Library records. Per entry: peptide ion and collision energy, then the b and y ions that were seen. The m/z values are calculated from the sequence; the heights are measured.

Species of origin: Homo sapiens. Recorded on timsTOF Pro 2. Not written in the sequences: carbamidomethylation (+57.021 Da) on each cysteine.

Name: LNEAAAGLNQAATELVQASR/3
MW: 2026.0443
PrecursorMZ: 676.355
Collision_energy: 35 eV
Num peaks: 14
357.177 999 b3
428.214 478 b4
461.247 535 y4
560.315 400 y5
570.288 749 b6
627.310 246 b7
673.399 168 y6
740.394 321 b8
802.442 378 y7
854.437 371 b9
903.489 357 y8
974.527 239 y9
1045.564 421 y10
1124.569 460 b12

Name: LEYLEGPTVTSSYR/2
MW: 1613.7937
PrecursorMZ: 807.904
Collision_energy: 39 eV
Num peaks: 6
406.197 886 b3
425.214 718 y3
512.246 879 y4
613.294 999 y5
1096.527 598 y10
1209.611 682 y11

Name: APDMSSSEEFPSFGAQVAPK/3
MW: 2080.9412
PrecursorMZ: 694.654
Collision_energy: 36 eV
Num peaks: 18
244.166 240 y2
284.124 174 b3
315.203 53 y3
415.165 283 b4
501.274 999 y10^2
542.330 220 y5
574.809 244 y11^2
589.229 279 b6
613.367 320 y6
670.388 907 y7
676.261 256 b7
805.303 271 b8
817.457 543 y8
834.399 332 y16^2
904.489 336 y9
934.346 618 b9
1001.541 205 y10
1081.414 224 b10

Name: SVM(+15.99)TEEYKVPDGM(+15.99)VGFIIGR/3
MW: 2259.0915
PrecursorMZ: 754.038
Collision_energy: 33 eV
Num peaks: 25
334.143 646 b3
345.224 437 y3
454.755 835 y8^2
458.309 487 y4
542.255 764 b9^2
564.233 928 b5
589.305 999 y11^2
605.377 562 y5
638.840 802 y12^2
662.398 437 y6
693.276 458 b6
750.323 764 b13^2
761.467 403 y7
784.419 575 y14^2
828.368 458 b15^2
848.940 466 y15^2
856.339 533 b7
908.502 327 y8
913.461 483 y16^2
963.985 411 y17^2
965.524 239 y9
984.434 445 b8
1037.503 525 y18^2
1083.503 655 b9
1177.603 311 y11